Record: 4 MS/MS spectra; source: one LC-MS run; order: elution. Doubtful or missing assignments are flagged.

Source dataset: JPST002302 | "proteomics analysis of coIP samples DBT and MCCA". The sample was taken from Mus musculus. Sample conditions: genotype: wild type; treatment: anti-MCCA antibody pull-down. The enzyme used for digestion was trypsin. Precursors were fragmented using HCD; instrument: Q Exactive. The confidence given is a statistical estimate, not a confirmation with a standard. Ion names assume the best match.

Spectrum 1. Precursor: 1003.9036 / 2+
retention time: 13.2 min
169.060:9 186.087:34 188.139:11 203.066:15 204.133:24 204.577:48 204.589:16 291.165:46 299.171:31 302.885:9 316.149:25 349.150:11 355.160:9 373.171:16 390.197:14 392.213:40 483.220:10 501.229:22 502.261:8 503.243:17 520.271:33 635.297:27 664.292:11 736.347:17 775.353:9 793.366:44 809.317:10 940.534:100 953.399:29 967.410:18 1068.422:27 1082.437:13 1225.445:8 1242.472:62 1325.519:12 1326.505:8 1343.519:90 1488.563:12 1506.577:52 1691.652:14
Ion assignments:
mz,ion
204.133,y2 +GK
291.165,y3 +S
392.213,y4 +T
520.271,y5 +Q
635.297,y6 +D
736.347,y7 +T
793.366,y8 +G
953.399,y9 +C(cam)
1068.422,y10 +D
1242.472,y11 +C(pam)
1343.519,y12 +T
1506.577,y13 +Y
1691.652,y15 +GQ
203.066,b2 +SD
316.149,b3 +I
373.171,b4 +G
501.229,b5 +Q
664.292,b6 +Y
502.261,y5-H2O
503.243,y5-NH3
775.353,y8-H2O
1225.445,y11-NH3
1488.563,y13-H2O
809.317,y14-NH3(2+)
355.160,b4-H2O
483.220,b5-H2O
186.087,int GQ
299.171,int IGQ
349.150,int GQY
Peptide candidates:
1) SDIGQYTC(pam)DC(cam)GTDQTSGK 0.90
Modified residues: propionamide on C8 and carbamidomethylation on C10
Elemental formula: C78H123N23O35S2
Observed mass: 2005.793 Da

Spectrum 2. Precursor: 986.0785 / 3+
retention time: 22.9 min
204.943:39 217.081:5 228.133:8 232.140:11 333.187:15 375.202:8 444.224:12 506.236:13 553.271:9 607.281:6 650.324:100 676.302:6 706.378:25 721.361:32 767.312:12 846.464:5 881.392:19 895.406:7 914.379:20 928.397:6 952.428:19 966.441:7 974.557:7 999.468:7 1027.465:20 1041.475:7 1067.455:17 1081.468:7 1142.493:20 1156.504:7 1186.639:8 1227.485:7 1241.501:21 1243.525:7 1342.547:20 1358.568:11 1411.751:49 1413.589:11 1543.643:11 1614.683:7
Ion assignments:
mz,ion
232.140,y2 +GR
333.187,y3 +T
553.271,y5 +GY
650.324,y6 +P
721.361,y7 +A
881.392,y8 +C(cam)
952.428,y9 +A
1067.455,y10 +D
1241.501,y11 +C(pam)
1342.547,y12 +T
1413.589,y13 +A
506.236,b4
607.281,b5 +T
767.312,b6 +C(cam)
914.379,b7 +F
1027.465,b8 +L
1142.493,b9 +D
1358.568,b11 +TD
1543.643,b13 +GQ
1614.683,b14 +A
999.468,a8
217.081,int DT
Peptide candidates:
1) RFSDTC(cam)FLDTDGQATC(pam)DAC(cam)APGYTGR 0.90
Modified residues: carbamidomethylation on C6, propionamide on C16 and carbamidomethylation on C19
Elemental formula: C121H182N36O45S3
Observed mass: 2955.214 Da

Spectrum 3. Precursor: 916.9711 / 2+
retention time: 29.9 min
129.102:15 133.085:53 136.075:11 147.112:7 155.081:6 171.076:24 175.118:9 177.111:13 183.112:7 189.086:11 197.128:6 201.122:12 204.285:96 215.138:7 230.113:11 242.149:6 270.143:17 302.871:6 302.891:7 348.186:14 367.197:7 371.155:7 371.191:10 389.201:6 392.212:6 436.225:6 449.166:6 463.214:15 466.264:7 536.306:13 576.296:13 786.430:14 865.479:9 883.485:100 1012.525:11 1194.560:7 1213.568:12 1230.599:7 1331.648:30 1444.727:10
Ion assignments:
mz,ion
147.112,y1 +K
348.186,y4 +GGS
463.214,y5 +D
576.296,y6 +L
786.430,y8 +PL
883.485,y9 +P
1012.525,y10 +E
1230.599,y11 +W(diox)
1331.648,y12 +T
1444.727,y13 +L
189.086,b2 +TS
389.201,b4 +VT
129.102,y1-H2O
865.479,y9-H2O
1213.568,y11-NH3
171.076,b2-H2O
270.143,b3-H2O
371.191,b4-H2O
183.112,int VT-H2O
197.128,int TL-H2O
201.122,int VT
215.138,int TL
449.166,int TW(diox)E
536.306,int PPLLD
Peptide candidates:
1) TSVTLTW(diox)EPPLLDGGSK 0.90
Modified residues: dioxidation on W7
Elemental formula: C81H129N19O29
Observed mass: 1831.928 Da

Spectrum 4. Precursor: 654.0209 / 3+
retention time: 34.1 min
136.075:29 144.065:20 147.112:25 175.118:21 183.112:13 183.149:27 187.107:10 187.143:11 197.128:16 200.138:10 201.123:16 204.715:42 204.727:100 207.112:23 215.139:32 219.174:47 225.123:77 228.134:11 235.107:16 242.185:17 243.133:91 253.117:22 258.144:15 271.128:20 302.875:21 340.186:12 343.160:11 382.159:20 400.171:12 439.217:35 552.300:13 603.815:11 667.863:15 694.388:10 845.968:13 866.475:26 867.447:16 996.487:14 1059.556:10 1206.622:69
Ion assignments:
mz,ion
147.112,y1 +K
439.217,y3 +YE
552.300,y4 +I
867.447,y7 +DVT
996.487,y8 +E
1206.622,y10 +PI
603.815,y10(2+)
667.863,y11(2+) +K
271.128,b2 +(ac)-EV
400.171,b3 +E
258.144,y2-H2O
253.117,b2-H2O
382.159,b3-H2O
144.065,a1
243.133,a2
183.112,int VT-H2O
187.143,int TI-CO
197.128,int TI-H2O
201.123,int VT
215.139,int TI
242.185,int LK
340.186,int PIE
136.075,immonium Y
Peptide candidates:
1) (ac)-EVELLKPIEDVTIYEK 0.70
Observed mass: 1959.041 Da